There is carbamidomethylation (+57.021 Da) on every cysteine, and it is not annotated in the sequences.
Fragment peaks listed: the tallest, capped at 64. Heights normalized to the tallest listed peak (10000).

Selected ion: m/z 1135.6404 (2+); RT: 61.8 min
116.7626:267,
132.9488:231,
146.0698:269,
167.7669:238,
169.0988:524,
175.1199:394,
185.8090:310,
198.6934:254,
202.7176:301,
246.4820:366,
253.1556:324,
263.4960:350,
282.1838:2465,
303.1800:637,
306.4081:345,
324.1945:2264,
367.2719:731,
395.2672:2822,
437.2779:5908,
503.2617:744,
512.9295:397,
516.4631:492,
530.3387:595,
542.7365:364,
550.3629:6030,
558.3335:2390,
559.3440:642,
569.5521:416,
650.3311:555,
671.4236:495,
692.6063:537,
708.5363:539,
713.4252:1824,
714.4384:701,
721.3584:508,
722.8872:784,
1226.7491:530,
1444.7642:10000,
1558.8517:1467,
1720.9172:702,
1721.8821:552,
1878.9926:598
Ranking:
1) (+42.01)-IPALLYLPGQQSLLAFAEQR [99%]
Mods: acetylation on the N-terminus | Elemental formula: C106H168N26O29 | Theoretical neutral mass: 2269.2471 Da | Explained intensity: 76% | Backbone bonds with an ion: 11 of 19 | Protein match: Sialidase-2 (NEU2, Q9Y3R4) | Location: 22-41 | Species: Homo sapiens | Residues the ladder does not order: I1-P2, P8-L14, A17-E18
Peaks accounted for: 169.0988 -> int(PA); 175.1199 -> y1; 253.1556 -> b2; 282.1838 -> int(PAL); 303.1800 -> y2; 324.1945 -> b3; 395.2672 -> int(PALL); 437.2779 -> b4; 503.2617 -> y4; 550.3629 -> b5; 558.3335 -> int(PALLY); 650.3311 -> y5; 713.4252 -> b6; 721.3584 -> y6; 722.8872 -> y13^2; 1444.7642 -> y13; 1720.9172 -> y15

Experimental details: The biological source of the sample is Homo sapiens. The sample was digested using trypsin. Spectra were acquired by HCD fragmentation.